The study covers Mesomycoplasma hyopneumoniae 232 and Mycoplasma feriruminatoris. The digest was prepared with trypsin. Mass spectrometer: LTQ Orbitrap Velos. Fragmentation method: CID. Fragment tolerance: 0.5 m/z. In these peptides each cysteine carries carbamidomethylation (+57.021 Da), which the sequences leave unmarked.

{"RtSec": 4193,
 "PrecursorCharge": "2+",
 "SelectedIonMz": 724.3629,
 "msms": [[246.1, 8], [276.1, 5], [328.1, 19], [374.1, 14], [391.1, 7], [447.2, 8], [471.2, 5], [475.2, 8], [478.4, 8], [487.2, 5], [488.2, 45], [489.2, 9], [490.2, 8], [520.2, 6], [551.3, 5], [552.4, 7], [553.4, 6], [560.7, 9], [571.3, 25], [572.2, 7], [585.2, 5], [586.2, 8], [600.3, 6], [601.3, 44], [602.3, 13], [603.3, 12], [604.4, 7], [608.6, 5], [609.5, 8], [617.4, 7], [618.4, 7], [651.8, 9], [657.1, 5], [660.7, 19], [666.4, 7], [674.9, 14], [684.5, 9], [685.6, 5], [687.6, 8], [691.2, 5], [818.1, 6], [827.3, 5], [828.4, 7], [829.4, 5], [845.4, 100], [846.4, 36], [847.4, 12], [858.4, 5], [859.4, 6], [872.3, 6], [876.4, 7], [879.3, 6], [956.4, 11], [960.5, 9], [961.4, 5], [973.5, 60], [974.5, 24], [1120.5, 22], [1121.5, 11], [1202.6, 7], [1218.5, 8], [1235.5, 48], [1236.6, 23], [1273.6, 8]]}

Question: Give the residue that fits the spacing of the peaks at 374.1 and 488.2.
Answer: The gap comes to 114.1. The residue that fits is asparagine (N), residue mass 114.0.

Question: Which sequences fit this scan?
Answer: VLDFQEDLNQAR (high)

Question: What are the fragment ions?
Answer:
845.4: y7+
973.5: y8+
1235.5: y10+
488.2: y4+
601.3: y5+
846.4: y7+ iso1
974.5: y8+ iso1
1236.6: y10+ iso1
1120.5: y9+
328.1: b3+
674.9: y11++
374.1: y3+
602.3: y5+ iso1
603.3: b5+
956.4: y8-NH3+
1121.5: y9+ iso1
560.7: y9++
960.5: b8+
489.2: y4+ iso1
1218.5: y10-NH3+
586.2: b5-NH3+
246.1: y2+
1273.6: b11+
447.2: a4+
475.2: b4+
828.4: y7-NH3+
1202.6: b10+
471.2: y4-NH3+
585.2: b5-H2O+
827.3: y7-H2O+
961.4: b8+ iso1
487.2: y8++

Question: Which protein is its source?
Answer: P97 cilium adhesin paralog (mhp271, Q601D1, Mesomycoplasma hyopneumoniae), residues 219 to 230.